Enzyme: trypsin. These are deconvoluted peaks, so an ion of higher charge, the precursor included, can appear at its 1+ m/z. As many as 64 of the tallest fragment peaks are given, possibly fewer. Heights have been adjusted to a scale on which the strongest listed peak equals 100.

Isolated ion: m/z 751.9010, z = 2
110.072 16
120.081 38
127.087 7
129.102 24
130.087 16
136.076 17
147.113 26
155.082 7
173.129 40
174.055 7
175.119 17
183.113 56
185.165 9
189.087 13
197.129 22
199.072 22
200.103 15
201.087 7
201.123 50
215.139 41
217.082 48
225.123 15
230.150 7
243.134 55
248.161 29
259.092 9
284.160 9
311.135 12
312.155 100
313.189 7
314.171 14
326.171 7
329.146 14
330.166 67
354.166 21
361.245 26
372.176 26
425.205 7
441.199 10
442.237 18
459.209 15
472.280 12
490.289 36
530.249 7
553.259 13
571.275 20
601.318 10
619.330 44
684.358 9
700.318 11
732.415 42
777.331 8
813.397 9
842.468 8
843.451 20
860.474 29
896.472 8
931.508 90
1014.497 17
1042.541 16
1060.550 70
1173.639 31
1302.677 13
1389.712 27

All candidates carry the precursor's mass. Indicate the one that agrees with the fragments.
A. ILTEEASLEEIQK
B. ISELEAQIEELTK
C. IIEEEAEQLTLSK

B, sequence ISELEAQIEELTK. Count of matched b and y ions: 2 for A, 14 for B and 2 for C.

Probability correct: 99%
Annotation: 147.113 y_1, 248.161 y_2, 361.245 y_3, 490.289 y_4, 619.330 y_5, 732.415 y_6, 860.474 y_7, 931.508 y_8, 1060.550 y_9, 1173.639 y_10, 1302.677 y_11, 1389.712 y_12, 201.123 b_2, 330.166 b_3, 129.102 y_1-H2O, 130.087 y_1-NH3, 230.150 y_2-H2O, 472.280 y_4-H2O, 601.318 y_5-H2O, 842.468 y_7-H2O, 843.451 y_7-NH3, 1042.541 y_9-H2O, 183.113 b_2-H2O, 312.155 b_3-H2O, 173.129 a_2, 189.087 SE-CO internal, 197.129 LT-H2O internal, 199.072 SE-H2O internal, 200.103 AQ internal, 201.087 EA internal, 215.139 LT internal, 217.082 SE internal, 225.123 EL-H2O internal, 243.134 EL internal, 259.092 EE internal, 311.135 EAQ-H2O internal, 313.189 AQI internal, 314.171 LEA internal, 329.146 EAQ internal, 354.166 ELE-H2O internal, 372.176 ELE internal, 459.209 SELE internal